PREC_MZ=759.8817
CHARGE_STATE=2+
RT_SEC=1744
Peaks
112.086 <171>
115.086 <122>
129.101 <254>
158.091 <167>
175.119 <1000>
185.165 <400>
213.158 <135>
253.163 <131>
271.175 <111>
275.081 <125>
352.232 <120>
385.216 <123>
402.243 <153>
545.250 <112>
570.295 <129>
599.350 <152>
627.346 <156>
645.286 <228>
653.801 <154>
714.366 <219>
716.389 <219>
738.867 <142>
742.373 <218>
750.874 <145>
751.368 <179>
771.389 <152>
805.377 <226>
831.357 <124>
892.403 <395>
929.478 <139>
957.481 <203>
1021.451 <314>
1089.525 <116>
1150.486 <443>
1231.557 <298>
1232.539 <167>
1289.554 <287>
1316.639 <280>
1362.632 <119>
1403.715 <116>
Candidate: VLREESGWC[Carbamidomethyl]GGLR
ID confidence: very likely
Other possibilities: n/a
Modified residues: carbamidomethylation on C9
Formula: C64H103N21O20S
Monoisotopic mass: 1517.7409 Da
Mass error: +5.2 ppm
Matched intensity: 75%
What each peak is: 175.119 y1; 402.243 y4; 805.377 y7; 892.403 y8; 1021.451 y9; 1150.486 y10; 653.801 y11 2+; 213.158 b2; 627.346 b5; 714.366 b6; 771.389 b7; 957.481 b8; 1231.557 b11; 158.091 y1-NH3; 271.175 y2-NH3; 385.216 y4-NH3; 545.250 y5-NH3; 1289.554 y11-NH3; 645.286 y11-NH3 2+; 352.232 b3-NH3; 185.165 a2; 599.350 a5; 929.478 a8; 750.874 precursor-H2O 2+; 751.368 precursor-NH3 2+; 275.081 internal C[Carbamidomethyl]GG; 112.086 imm(R-NH3)

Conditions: Conditions of this sample: run type: standard. The experiment used HCD for fragmentation. Source: synthetic peptides.